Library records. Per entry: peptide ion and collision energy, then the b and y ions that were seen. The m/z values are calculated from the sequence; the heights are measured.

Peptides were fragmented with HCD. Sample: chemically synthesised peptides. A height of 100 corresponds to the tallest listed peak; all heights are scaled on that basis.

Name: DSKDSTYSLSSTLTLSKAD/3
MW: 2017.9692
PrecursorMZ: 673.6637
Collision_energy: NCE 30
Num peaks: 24
134.045 39 y1
203.066 7 b2
205.082 24 y2
331.161 7 b3
333.177 45 y3
374.216 3 y7(2+)
420.209 69 y4
442.685 18 b8(2+)
446.188 8 b4
499.227 10 b9(2+)
533.220 4 b5
533.293 46 y5
542.743 28 b10(2+)
634.341 100 y6
743.849 4 b14(2+)
747.425 35 y7
797.331 20 b7
884.363 36 b8
935.504 15 y9
997.447 18 b9
1022.536 21 y10
1084.479 7 b10
1272.559 5 b12
1486.691 3 b14

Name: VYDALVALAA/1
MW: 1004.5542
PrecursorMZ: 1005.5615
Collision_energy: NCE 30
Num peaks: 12
161.092 2 y2
263.139 10 b2
274.176 4 y3
345.213 1 y4
378.166 54 b3
444.282 2 y5
449.203 75 b4
562.287 100 b5
661.356 36 b6
732.393 43 b7
845.477 6 b8
916.514 1 b9

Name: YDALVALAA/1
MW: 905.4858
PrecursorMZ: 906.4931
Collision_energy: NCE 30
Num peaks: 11
161.092 4 y2
274.176 3 y3
279.098 22 b2
345.213 2 y4
350.135 100 b3
444.282 2 y5
463.219 50 b4
562.287 22 b5
633.324 37 b6
746.408 7 b7
817.445 2 b8

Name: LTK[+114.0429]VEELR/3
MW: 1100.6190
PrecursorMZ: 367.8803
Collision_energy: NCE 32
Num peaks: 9
175.119 50 y1
215.139 13 b2
229.142 4 b3(2+)
288.203 62 y2
417.246 44 y3
444.251 4 y6(2+)
457.277 4 b3
546.288 91 y4
645.357 100 y5

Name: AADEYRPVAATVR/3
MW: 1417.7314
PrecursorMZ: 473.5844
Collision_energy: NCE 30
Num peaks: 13
143.081 16 b2
175.119 4 y1
258.108 3 b3
357.219 2 y7(2+)
375.235 2 y3
435.269 3 y8(2+)
446.272 3 y4
516.801 28 y9(2+)
517.309 22 y5
581.322 27 y10(2+)
638.836 100 y11(2+)
674.354 30 y12(2+)
713.430 8 y7

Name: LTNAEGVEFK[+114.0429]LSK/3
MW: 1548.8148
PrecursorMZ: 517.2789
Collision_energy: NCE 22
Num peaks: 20
147.113 11 y1
215.139 34 b2
234.145 10 y2
329.182 4 b3
347.229 7 y3
368.721 9 y5(2+)
400.219 5 b4
433.243 5 y6(2+)
529.262 4 b5
575.809 8 y9(2+)
586.283 10 b6
589.367 10 y4
611.327 12 y10(2+)
668.349 100 y11(2+)
685.352 6 b7
718.873 66 y12(2+)
736.435 21 y5
814.394 6 b8
865.478 23 y6
1021.568 5 y8

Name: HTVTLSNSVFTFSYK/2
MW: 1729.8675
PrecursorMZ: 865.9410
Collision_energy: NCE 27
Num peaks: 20
147.113 20 y1
239.114 100 b2
310.176 11 y2
338.182 23 b3
397.208 17 y3
439.230 13 b4
544.277 18 y4
552.314 17 b5
639.346 15 b6
645.324 11 y5
792.393 23 y6
939.489 16 b9
978.493 18 y8
1092.536 30 y9
1179.568 48 y10
1292.652 17 y11
1334.674 12 b12
1393.700 56 y12
1492.768 71 y13
1593.816 28 y14

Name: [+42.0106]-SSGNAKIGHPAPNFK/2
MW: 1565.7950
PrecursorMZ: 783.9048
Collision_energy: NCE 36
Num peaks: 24
147.113 18 y1
217.082 3 b2
274.103 5 b3
294.181 37 y2
388.146 17 b4
408.224 17 y3
447.725 11 b9(2+)
459.183 30 b5
505.277 100 y4
531.770 4 b11(2+)
554.817 2 y10(2+)
576.314 15 y5
637.318 6 b13(2+)
673.367 55 y6
700.362 13 b7
719.383 7 y14(2+)
757.384 9 b8
810.426 4 y7
867.447 23 y8
894.443 25 b9
980.531 12 y9
1062.533 18 b11
1108.626 11 y10
1179.663 4 y11

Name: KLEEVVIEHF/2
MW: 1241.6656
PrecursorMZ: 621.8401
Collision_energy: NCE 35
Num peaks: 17
166.086 11 y1
242.186 14 b2
303.145 100 y2
371.229 9 b3
432.188 25 y3
500.271 4 b4
539.301 10 b9(2+)
545.272 15 y4
599.340 9 b5
644.340 11 y5
698.408 10 b6
743.409 5 y6
811.492 6 b7
872.451 5 y7
940.535 10 b8
1001.494 12 y8
1114.578 8 y9